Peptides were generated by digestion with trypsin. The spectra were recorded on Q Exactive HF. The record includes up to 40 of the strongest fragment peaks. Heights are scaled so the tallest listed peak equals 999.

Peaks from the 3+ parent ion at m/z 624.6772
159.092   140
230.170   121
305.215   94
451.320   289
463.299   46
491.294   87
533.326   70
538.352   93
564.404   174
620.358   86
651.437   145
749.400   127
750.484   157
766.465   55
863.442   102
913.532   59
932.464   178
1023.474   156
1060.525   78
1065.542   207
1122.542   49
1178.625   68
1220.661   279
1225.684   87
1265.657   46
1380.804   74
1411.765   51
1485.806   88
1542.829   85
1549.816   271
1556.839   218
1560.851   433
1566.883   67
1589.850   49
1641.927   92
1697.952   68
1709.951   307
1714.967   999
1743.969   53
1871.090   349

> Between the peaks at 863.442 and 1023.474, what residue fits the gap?
The match is cysteine (C) with carbamidomethylation: gap 160.032, residue mass 160.031.

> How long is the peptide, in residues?
Number of residues: 10.

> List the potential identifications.
(tmtpro)-DLSENC(cam)VWLK(tmtpro) (99%)

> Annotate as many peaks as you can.
159.092 immonium W, 305.215 intact tag, 451.320 y1, 533.326 b2, 564.404 y2, 620.358 b3, 749.400 b4, 750.484 y3, 863.442 b5, 1023.474 b6, 1122.542 b7

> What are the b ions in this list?
b2, b3, b4, b5, b6 and b7.

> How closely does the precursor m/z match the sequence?
Error in ppm: -0.6 (calculated m/z 624.6775).

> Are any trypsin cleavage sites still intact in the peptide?
No missed cleavages.